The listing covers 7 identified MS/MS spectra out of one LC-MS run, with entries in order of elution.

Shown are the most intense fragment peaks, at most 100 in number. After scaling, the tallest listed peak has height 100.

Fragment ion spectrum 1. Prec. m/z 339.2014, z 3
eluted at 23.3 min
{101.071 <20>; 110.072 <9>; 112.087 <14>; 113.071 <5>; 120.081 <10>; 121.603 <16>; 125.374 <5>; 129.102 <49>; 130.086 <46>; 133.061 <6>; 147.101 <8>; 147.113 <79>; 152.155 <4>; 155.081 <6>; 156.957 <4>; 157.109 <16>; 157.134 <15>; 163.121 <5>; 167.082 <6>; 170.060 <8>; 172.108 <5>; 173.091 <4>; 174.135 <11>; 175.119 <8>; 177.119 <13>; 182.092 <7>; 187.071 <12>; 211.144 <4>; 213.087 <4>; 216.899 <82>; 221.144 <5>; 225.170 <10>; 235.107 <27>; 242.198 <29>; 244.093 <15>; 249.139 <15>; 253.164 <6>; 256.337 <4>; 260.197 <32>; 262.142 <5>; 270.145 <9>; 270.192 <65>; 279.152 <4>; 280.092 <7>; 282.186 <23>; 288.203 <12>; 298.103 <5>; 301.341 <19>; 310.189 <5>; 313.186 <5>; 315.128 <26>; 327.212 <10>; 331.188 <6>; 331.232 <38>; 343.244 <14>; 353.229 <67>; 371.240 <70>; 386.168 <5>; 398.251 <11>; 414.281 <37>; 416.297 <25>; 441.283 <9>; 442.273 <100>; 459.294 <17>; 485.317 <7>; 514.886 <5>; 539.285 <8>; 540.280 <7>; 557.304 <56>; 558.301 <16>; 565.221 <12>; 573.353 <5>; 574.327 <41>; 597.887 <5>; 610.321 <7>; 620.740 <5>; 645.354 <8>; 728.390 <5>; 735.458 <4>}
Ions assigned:
147.113  y_1 +K
260.197  y_2 +L
331.232  y_3 +A
459.294  y_4 +Q
574.327  y_5 +D
645.354  y_6 +A
270.192  b_2 +RI
371.240  b_3 +T
442.273  b_4 +A
557.304  b_5 +D
279.152  b_5++
129.102  y_1-H2O
130.086  y_1-NH3
441.283  y_4-H2O
728.390  y_7-H2O
253.164  b_2-NH3
353.229  b_3-H2O
177.119  b_3-H2O++
539.285  b_5-H2O
540.280  b_5-NH3
242.198  a_2
343.244  a_3
414.281  a_4
155.081  int(TA-H2O)
173.091  int(TA)
187.071  int(AD)
244.093  int(DQ)
313.186  int(QAL)
315.128  int(ADQ)
386.168  int(ADQA)
101.071  imm Q
112.087  imm R-NH3
Candidates, best first:
1. RITADQALK [0.99]
Modifications: none
Theoretical neutral mass: 1014.5822 Da
Bonds covered: 7 of 8
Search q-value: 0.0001

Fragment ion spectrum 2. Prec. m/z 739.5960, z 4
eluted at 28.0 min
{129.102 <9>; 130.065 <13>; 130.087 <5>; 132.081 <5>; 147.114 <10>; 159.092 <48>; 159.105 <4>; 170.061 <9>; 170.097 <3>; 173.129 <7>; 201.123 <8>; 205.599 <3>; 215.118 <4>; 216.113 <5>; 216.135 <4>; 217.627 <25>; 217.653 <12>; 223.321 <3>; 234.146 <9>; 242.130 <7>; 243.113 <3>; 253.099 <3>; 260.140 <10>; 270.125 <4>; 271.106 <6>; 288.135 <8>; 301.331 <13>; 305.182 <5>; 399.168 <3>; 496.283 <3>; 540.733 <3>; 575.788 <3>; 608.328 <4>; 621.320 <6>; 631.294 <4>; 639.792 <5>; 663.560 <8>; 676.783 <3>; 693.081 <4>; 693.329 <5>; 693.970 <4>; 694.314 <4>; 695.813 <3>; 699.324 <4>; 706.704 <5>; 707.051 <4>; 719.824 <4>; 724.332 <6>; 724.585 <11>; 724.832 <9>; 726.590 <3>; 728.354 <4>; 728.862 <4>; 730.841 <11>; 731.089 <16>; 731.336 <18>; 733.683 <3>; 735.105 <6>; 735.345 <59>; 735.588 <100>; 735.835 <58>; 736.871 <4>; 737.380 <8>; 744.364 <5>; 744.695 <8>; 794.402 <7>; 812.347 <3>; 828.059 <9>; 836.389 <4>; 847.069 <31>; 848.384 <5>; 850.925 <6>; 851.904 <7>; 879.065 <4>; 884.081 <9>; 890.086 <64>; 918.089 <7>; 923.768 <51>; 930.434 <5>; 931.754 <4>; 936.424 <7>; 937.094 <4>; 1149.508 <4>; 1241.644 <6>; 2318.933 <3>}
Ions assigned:
147.114  y_1 +K
234.146  y_2 +S
305.182  y_3 +A
608.328  y_11++
851.904  y_15++
744.364  y_20+++
828.059  y_23+++ +GGH
847.069  y_24+++ +G
890.086  y_25+++ +E
923.768  y_26+++ +T
693.081  y_26++++
288.135  b_2 +WT
937.094  b_26+++
129.102  y_1-H2O
130.087  y_1-NH3
216.135  y_2-H2O
270.125  b_2-H2O
399.168  b_3-H2O
540.733  b_10-NH3++
260.140  a_2
735.345  p-NH3++++
173.129  int(SL-CO)
201.123  int(SL)
159.092  imm W
693.329  y_26++++ 13C
744.695  y_20+++ 13C
Candidates, best first:
1. WTEGGGHSREGVDDQESLRPSNQQASK [0.99]
Modifications: none
Theoretical neutral mass: 2954.3503 Da
Bonds covered: 10 of 26
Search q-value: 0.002

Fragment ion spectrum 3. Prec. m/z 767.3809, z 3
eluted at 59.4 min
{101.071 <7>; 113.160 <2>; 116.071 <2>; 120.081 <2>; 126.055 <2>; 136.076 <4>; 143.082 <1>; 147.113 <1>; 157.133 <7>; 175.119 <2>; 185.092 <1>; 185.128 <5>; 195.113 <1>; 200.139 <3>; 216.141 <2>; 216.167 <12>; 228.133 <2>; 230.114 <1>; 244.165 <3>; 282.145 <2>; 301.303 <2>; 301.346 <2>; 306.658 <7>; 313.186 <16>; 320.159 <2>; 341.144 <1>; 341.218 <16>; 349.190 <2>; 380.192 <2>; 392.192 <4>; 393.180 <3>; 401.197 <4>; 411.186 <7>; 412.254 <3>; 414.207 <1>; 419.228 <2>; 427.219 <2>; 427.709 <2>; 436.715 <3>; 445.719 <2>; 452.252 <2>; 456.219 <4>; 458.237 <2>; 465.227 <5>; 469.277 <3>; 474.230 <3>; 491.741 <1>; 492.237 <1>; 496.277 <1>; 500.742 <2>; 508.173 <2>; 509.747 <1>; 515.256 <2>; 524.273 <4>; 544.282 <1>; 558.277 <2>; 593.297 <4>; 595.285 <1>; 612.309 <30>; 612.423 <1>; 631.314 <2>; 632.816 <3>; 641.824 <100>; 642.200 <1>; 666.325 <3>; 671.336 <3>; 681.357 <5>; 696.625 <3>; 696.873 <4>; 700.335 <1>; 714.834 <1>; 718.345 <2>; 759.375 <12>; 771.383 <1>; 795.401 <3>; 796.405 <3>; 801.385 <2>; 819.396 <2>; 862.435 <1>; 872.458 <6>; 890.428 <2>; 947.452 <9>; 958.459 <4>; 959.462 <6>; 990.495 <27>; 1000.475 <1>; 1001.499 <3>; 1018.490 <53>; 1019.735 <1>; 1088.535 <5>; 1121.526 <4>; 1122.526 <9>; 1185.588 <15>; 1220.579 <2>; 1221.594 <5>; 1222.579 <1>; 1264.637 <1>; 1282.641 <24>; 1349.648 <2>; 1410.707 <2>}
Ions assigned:
175.119  y_1 +R
458.237  y_4 +PGE
515.256  y_5 +G
612.309  y_6 +P
306.658  y_6++
759.375  y_7 +F
380.192  y_7++
872.458  y_8 +L
1001.499  y_9 +E
1088.535  y_10 +S
1185.588  y_11 +P
593.297  y_11++
1282.641  y_12 +P
641.824  y_12++
1410.707  y_14 +GA
631.314  b_7
718.345  b_8 +S
819.396  b_9 +T
890.428  b_10 +A
445.719  b_10++
947.452  b_11 +G
474.230  b_11++
1018.490  b_12 +A
509.747  b_12++
558.277  b_13++ +P
714.834  b_16++ +PSE
771.383  b_17++ +L
595.285  y_6-NH3
1264.637  y_12-H2O
632.816  y_12-H2O++
456.219  b_5-NH3
700.335  b_8-H2O
801.385  b_9-H2O
401.197  b_9-H2O++
436.715  b_10-H2O++
465.227  b_11-H2O++
1000.475  b_12-H2O
500.742  b_12-H2O++
862.435  a_10
990.495  a_12
185.092  int(PS)
195.113  int(PP)
230.114  int(TAG)
282.145  int(PPS)
341.144  int(GPGE)
411.186  int(PPSE)
427.219  int(PSEL)
524.273  int(PPSEL)
671.336  int(PPSELF)
120.081  imm F
Candidates, best first:
1. ARSTGSASTAGAPPSELFPGPGER [0.99]
Modifications: none
Theoretical neutral mass: 2299.1193 Da
Bonds covered: 15 of 23
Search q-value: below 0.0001

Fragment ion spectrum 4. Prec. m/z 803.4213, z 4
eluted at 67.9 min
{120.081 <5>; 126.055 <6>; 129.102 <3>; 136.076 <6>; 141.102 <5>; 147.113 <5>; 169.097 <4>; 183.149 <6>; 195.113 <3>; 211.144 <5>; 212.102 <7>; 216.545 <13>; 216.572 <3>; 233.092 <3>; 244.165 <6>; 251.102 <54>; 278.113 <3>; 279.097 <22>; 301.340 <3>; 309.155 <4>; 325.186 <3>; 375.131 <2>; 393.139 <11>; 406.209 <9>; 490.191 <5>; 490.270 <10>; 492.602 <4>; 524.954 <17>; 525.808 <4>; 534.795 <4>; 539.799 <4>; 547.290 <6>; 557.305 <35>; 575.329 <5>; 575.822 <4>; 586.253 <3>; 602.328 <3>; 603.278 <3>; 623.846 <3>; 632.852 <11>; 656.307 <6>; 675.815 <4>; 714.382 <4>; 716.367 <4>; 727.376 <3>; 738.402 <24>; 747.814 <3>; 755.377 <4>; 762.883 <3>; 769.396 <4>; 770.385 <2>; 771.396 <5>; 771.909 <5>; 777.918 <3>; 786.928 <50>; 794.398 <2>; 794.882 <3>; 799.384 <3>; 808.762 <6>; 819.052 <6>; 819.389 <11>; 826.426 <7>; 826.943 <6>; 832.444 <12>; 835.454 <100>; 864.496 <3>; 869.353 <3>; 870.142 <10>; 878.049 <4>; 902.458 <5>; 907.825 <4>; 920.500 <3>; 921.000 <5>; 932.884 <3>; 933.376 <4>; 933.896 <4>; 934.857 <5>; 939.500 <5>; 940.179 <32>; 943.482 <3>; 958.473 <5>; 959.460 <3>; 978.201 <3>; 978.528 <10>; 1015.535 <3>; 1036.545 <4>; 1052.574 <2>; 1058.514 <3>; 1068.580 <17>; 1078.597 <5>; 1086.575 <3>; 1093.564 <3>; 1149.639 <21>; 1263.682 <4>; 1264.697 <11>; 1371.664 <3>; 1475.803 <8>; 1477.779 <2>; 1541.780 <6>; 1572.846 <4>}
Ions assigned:
147.113  y_1 +K
244.165  y_2 +P
1068.580  y_10
534.795  y_10++
1264.697  y_12 +PV
632.852  y_12++
1475.803  y_14 +PN
738.402  y_14++
492.602  y_14+++
1572.846  y_15 +P
786.928  y_15++
524.954  y_15+++
835.454  y_16++ +P
557.305  y_16+++
920.500  y_18++ +VA
808.762  y_23+++
832.444  y_24+++ +A
870.142  y_25+++ +L
907.825  y_26+++ +L
940.179  y_27+++ +P
978.201  y_28+++ +N
279.097  b_2 +DY
393.139  b_3 +N
490.191  b_4 +P
603.278  b_5 +L
716.367  b_6 +L
1371.664  b_12
1541.780  b_14 +VA
771.396  b_14++
129.102  y_1-H2O
1149.639  y_11-H2O
575.329  y_11-H2O++
575.822  y_11-NH3++
623.846  y_12-H2O++
777.918  y_15-H2O++
826.943  y_16-NH3++
375.131  b_3-H2O
586.253  b_5-NH3
769.396  b_7-H2O
762.883  b_14-NH3++
251.102  a_2
141.102  int(AP-CO)
169.097  int(AP)
183.149  int(PL-CO)
195.113  int(PP)
211.144  int(PL)
212.102  int(NP)
278.113  int(YN)
309.155  int(PPN)
325.186  int(NPL)
406.209  int(PPPN)
602.328  int(PPPNPV)
136.076  imm Y
921.000  y_18++ 13C
978.528  y_28+++ 13C
Candidates, best first:
1. DYNPLLARQGQDVAPPPNPVPQRTSPTGPK [0.99]
Modifications: none
Theoretical neutral mass: 3209.6582 Da
Bonds covered: 14 of 29
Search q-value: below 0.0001

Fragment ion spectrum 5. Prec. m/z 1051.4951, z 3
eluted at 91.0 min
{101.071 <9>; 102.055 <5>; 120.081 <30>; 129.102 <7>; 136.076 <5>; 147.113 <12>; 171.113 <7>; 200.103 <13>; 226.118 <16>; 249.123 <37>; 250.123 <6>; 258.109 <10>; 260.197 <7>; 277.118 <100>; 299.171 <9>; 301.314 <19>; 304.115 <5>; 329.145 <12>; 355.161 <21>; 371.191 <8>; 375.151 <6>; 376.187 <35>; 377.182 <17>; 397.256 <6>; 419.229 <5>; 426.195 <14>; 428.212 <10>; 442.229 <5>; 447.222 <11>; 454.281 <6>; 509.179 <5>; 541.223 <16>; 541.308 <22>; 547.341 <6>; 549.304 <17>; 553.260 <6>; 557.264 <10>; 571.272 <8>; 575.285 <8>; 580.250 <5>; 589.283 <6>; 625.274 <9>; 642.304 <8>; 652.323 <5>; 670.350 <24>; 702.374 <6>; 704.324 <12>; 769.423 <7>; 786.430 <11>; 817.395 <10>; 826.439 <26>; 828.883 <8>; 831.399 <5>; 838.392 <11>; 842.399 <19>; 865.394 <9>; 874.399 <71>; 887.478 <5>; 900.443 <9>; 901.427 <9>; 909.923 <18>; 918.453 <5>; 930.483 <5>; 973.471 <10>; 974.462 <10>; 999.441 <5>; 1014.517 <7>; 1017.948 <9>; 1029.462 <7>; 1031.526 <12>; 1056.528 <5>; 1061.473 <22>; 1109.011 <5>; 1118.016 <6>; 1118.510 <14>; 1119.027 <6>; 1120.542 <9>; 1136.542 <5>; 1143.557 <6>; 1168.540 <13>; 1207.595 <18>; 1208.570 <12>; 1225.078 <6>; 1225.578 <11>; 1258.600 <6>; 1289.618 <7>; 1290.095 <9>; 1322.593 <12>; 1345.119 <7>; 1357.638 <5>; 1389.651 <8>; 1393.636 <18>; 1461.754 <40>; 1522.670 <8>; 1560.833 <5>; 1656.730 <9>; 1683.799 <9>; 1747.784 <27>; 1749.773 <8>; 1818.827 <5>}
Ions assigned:
147.113  y_1 +K
260.197  y_2 +I
397.256  y_3 +H
454.281  y_4 +G
541.308  y_5 +S
670.350  y_6 +E
769.423  y_7 +V
826.439  y_8 +G
973.471  y_9 +M[Oxidation]
1120.542  y_10 +F
1207.595  y_11 +S
1322.593  y_12 +D
1393.636  y_13 +A
1522.670  y_14 +E
1747.784  y_16 +PQ
874.399  y_16++
1818.827  y_17 +A
909.923  y_17++
1017.948  y_19++ +SE
1061.473  y_20++ +S
1118.016  y_21++ +L
1168.540  y_22++ +T
1225.078  y_23++ +L
1289.618  y_24++ +E
277.118  b_2 +FE
376.187  b_3 +V
447.222  b_4 +A
575.285  b_5 +Q
704.324  b_6 +E
817.395  b_7 +L
918.453  b_8 +T
1031.526  b_9 +L
129.102  y_1-H2O
1258.600  y_12-CH4SO
1683.799  y_16-CH4SO
842.399  y_16-CH4SO++
865.394  y_16-H2O++
1109.011  y_21-H2O++
1136.542  y_22-CH4SO++
1345.119  y_25-NH3++
557.264  b_5-H2O
900.443  b_8-H2O
901.427  b_8-NH3
1014.517  b_9-NH3
249.123  a_2
419.229  a_4
171.113  int(VA)
200.103  int(AQ)
226.118  int(PQ)
258.109  int(QE)
299.171  int(VAQ)
304.115  int(SSE)
329.145  int(AQE)
355.161  int(PQE)
371.191  int(QEL)
375.151  int(SSEA)
426.195  int(EAPQ)
428.212  int(EVAQ)
442.229  int(AQEL)
541.223  int(PQEAD)
101.071  imm Q
102.055  imm E
120.081  imm F
1118.510  y_21++ 13C
1225.578  y_23++ 13C
Candidates, best first:
1. FEVAQELTLSSEAPQEADSFM[Oxidation]GVESGHIK [0.99]
Modifications: oxidation on M21
Theoretical neutral mass: 3151.4656 Da
Bonds covered: 25 of 28
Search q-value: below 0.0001

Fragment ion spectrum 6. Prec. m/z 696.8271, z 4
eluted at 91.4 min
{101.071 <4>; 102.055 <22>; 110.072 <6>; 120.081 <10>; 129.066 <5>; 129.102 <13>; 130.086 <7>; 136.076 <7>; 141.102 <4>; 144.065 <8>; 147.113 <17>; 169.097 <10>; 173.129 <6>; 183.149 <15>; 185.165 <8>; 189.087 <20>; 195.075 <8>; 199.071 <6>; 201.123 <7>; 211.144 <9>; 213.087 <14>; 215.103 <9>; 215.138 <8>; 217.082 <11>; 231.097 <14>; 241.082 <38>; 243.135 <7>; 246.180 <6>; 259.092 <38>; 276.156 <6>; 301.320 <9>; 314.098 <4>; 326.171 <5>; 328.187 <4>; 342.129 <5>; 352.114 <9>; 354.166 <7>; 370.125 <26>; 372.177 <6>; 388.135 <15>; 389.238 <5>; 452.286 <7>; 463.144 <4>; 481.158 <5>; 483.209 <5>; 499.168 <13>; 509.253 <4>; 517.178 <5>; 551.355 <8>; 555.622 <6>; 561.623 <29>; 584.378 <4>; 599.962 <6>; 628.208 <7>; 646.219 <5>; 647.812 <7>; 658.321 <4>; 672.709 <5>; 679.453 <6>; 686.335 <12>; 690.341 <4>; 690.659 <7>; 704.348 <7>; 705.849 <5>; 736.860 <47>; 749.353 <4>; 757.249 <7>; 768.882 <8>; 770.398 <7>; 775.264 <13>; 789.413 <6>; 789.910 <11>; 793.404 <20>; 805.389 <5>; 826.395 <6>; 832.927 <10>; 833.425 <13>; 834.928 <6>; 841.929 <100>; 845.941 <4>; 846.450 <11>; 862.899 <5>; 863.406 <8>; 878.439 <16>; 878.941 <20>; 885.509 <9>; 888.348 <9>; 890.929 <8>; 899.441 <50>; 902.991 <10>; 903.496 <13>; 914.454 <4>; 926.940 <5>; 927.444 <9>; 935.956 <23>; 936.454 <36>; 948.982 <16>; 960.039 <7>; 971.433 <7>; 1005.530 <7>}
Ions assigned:
147.113  y_1 +K
276.156  y_2 +E
389.238  y_3 +L
749.353  y_6 +CEQ
686.335  y_11++
736.860  y_12++ +T
793.404  y_13++ +L
841.929  y_14++ +P
561.623  y_14+++
899.441  y_15++ +D
599.962  y_15+++
948.982  y_16++ +V
259.092  b_2 +EE
388.135  b_3 +E
517.178  b_4 +E
646.219  b_5 +E
775.264  b_6 +E
888.348  b_7 +L
129.102  y_1-H2O
130.086  y_1-NH3
832.927  y_14-H2O++
833.425  y_14-NH3++
890.929  y_15-NH3++
241.082  b_2-H2O
370.125  b_3-H2O
499.168  b_4-H2O
628.208  b_5-H2O
757.249  b_6-H2O
102.055  a_1
231.097  a_2
173.129  int(TV-CO)
183.149  int(PL-CO)
201.123  int(TV)
211.144  int(PL)
213.087  int(DP)
215.103  int(VD)
215.138  int(LT)
243.135  int(EL)
326.171  int(DPL)
328.187  int(LVD)
354.166  int(EEL-H2O)
372.177  int(EEL)
101.071  imm Q
110.072  imm H
Candidates, best first:
1. EEEEEELVDPLTTVREHCEQLEK [0.99]
Modifications: none
Theoretical neutral mass: 2783.2807 Da
Bonds covered: 15 of 22
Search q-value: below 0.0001

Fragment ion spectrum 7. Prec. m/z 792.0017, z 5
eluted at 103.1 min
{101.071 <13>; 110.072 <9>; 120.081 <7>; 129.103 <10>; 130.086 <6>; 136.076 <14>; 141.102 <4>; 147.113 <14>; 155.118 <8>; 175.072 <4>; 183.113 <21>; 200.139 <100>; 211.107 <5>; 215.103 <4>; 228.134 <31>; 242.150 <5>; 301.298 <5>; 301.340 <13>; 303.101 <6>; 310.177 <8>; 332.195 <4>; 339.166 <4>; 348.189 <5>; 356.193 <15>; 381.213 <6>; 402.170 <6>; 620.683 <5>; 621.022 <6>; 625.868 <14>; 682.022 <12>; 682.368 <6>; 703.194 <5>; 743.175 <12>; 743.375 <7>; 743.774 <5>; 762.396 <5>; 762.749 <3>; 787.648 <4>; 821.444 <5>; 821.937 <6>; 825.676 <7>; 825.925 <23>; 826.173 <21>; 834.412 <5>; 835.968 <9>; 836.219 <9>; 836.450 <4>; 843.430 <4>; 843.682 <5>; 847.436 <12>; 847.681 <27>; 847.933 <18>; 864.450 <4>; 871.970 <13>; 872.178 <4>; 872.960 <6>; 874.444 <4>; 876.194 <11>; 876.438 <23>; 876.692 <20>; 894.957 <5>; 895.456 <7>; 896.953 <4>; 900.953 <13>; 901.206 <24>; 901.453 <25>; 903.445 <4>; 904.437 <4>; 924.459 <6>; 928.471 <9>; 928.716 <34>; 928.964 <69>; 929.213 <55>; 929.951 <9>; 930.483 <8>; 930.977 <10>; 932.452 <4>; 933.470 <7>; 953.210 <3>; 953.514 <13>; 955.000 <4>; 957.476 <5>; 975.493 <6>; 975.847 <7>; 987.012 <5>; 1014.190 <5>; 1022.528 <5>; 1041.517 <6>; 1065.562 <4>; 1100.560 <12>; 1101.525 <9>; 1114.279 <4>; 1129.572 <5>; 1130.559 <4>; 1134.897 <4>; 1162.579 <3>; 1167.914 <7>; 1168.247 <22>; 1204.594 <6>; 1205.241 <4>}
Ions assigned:
147.113  y_1 +K
310.177  y_2 +Y
381.213  y_3 +A
625.868  y_11++
821.444  y_14++ +YLD
871.970  y_15++ +T
953.514  y_16++ +Y
762.396  y_19+++ +ELH
1100.560  y_28+++
1129.572  y_29+++ +S
1167.914  y_30+++ +D
228.134  b_2 +NI
356.193  b_3 +Q
957.476  b_17++
129.103  y_1-H2O
130.086  y_1-NH3
211.107  b_2-NH3
339.166  b_3-NH3
200.139  a_2
101.071  imm Q
110.072  imm H
120.081  imm F
136.076  imm Y
1168.247  y_30+++ 13C
Candidates, best first:
1. NIQVDSPYDISRAPDELHYTYLDTFGRPVIVAYK [0.90]
Modifications: none
Theoretical neutral mass: 3954.9792 Da
Bonds covered: 14 of 33
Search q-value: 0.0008

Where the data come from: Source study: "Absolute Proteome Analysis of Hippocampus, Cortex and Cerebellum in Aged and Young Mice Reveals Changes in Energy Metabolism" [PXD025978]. Sample species: Mus musculus. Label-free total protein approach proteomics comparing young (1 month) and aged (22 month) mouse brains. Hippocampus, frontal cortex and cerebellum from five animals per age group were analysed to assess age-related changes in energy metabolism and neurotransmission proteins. Conditions of this sample: strain: C57BL/10J; extract: SDS lysate, MED FASP LysC and trypsin digest. Proteolysis was carried out with trypsin. Tandem mass spectra were obtained on Q Exactive HF by means of HCD fragmentation.